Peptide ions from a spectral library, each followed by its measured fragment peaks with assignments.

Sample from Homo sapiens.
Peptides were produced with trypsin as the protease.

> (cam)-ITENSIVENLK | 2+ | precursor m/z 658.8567
244.168:21 = a2
272.158:32 = b2
302.229:14
374.240:31 = y3
466.234:14
467.267:14
469.262:20
491.831:16
497.244:19 = b4-H2O
502.306:16
503.287:23 = y4
509.731:14
575.360:27
576.292:16
602.284:18 = b5
602.353:42 = y5
618.833:24
637.331:16
649.848:15 = precursor-H2O^2
650.377:32
660.844:16
715.440:32 = y6
745.364:19
798.428:14
803.465:32
831.463:42
916.517:26 = y8
917.514:73
944.566:17
945.582:14
946.549:14
1003.479:16
1015.584:17
1027.539:26 = y9-H2O
1028.538:50 = y9-NH3
1045.549:100 = y9
1104.532:15
1146.594:57 = y10
1147.609:64
1156.583:18
Confidence in the match: very likely

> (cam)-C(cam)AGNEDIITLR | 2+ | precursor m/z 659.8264
198.128:18
217.066:19
261.104:27 = a2
289.097:18 = b2
329.119:17
373.711:18
389.250:19 = y3
392.193:30
416.117:17
424.235:18
434.255:17
448.742:20
495.206:30
506.719:22
519.255:19
521.777:45
559.296:17
561.282:18
565.235:19
578.247:17
581.742:23
589.326:25
615.416:75 = y5
627.823:28
636.774:20
645.801:21
651.321:19
652.284:27
754.401:18
816.474:23
861.440:21
950.493:27
956.518:22
973.528:24 = y8
1030.550:100 = y9
1031.538:36
1042.548:19
1048.520:20
1074.571:17
1101.591:28 = y10
Confidence in the match: very likely